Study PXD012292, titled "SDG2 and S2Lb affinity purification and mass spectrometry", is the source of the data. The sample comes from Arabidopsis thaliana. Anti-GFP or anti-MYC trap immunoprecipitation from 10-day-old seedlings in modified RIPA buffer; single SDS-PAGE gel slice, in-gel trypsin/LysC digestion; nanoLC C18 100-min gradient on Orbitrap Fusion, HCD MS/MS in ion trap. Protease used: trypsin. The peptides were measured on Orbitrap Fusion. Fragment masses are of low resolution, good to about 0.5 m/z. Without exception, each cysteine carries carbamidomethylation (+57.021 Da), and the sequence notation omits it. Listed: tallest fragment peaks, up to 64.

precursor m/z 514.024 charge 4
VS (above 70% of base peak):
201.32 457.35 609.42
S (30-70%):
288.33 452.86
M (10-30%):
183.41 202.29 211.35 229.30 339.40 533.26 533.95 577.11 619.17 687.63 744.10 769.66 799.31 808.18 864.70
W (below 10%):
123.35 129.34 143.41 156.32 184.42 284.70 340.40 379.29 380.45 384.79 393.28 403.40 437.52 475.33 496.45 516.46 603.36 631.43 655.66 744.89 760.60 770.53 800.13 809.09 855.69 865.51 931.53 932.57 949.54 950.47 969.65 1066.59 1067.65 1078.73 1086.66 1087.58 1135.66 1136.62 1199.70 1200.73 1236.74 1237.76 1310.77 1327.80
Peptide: DLPLQIHTGFGDKDLDLR
Confidence in the match: 0.99
Modified residues: none
Molecular formula: C91H145N25O29
Bond coverage: 14 of 17
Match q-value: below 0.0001
Annotated peaks: a2 201.32; b2-18 or b4-18^2 211.35; b2 229.30; y2 288.33; y6^2 380.45; y3 403.40; y12-18^3 452.86; y13^3 496.45; y4 516.46; y14-18^3 533.26; y15^3 577.11; y16-18^3 603.36; y16^3 609.42; y11^2 619.17; y5 631.43; y12^2 687.63; y13^2 744.10; b14-18^2 760.60; b14^2 769.66; y14^2 808.18; y15-18^2 855.69; y15^2 864.70; y8 931.53; y8 M+1 932.57; y9 1078.73; y10 1135.66; y10 M+1 1136.62; y11 1236.74; y11 M+1 1237.76